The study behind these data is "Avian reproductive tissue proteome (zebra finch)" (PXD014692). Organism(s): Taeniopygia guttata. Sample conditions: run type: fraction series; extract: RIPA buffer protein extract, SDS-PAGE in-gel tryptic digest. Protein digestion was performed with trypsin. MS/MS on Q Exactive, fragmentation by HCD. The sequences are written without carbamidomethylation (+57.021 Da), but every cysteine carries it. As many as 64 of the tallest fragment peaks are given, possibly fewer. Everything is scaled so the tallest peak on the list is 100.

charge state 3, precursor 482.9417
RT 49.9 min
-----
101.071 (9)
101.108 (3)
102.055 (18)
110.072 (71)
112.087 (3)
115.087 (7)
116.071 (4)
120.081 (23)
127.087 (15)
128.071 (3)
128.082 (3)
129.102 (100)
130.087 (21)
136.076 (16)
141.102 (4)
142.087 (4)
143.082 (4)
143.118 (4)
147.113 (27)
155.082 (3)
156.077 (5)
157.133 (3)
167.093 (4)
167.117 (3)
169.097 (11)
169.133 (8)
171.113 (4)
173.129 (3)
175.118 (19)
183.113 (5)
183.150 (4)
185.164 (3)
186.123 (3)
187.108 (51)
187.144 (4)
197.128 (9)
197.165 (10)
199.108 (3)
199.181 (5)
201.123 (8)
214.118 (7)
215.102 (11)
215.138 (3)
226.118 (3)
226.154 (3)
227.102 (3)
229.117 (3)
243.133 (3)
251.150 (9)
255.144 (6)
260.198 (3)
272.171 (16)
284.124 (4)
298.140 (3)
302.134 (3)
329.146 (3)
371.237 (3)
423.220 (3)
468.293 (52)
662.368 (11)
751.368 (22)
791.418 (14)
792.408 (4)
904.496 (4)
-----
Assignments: y1 at 175.118; y2 at 272.171; y3 at 371.237; y3++ at 186.123; y4 at 468.293; y6 at 662.368; y7 at 791.418; y8 at 904.496; y2-NH3 at 255.144; a1 at 101.108; int(DSV-H2O) at 284.124; int(DSV) at 302.134; E immonium at 102.055; H immonium at 110.072; R-NH3 immonium at 112.087
Top hit: KIDSVLEGHPVPR 98%
Molecular formula: C64H107N19O19; Calculated mass: 1445.7991 Da; Mass error: +2.9 ppm; Share of listed intensity explained: 33%; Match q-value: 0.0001; Protein: Transketolase (TKT, H0Z8V2); Organism: Taeniopygia guttata; Precursor neutral mass: 1445.803 Da